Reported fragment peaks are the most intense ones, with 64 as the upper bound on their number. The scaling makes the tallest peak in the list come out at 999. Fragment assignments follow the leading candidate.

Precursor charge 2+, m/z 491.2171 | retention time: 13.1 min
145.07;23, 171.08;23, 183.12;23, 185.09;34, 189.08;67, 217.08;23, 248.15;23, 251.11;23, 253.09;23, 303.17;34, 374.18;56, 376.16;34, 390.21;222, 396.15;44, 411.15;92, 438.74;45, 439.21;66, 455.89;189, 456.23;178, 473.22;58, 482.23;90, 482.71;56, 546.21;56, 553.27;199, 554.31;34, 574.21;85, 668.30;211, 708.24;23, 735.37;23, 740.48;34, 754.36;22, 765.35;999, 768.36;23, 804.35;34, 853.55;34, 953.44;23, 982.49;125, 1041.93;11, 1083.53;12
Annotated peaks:
* 189.08 = a2
* 217.08 = b2
* 374.18 = y6-H2O++
* 390.21 = y3
* 411.15 = b4-H2O
* 482.71 = p-NH3++
* 553.27 = y4
* 574.21 = b5-H2O
* 668.30 = y5
* 765.35 = y6
ID: ESPDYSQR 99%
Molecular formula: C40H60N12O17
Mass error: -0.3 ppm
Intensity explained: 60%
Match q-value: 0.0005

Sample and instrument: The digesting enzyme was trypsin.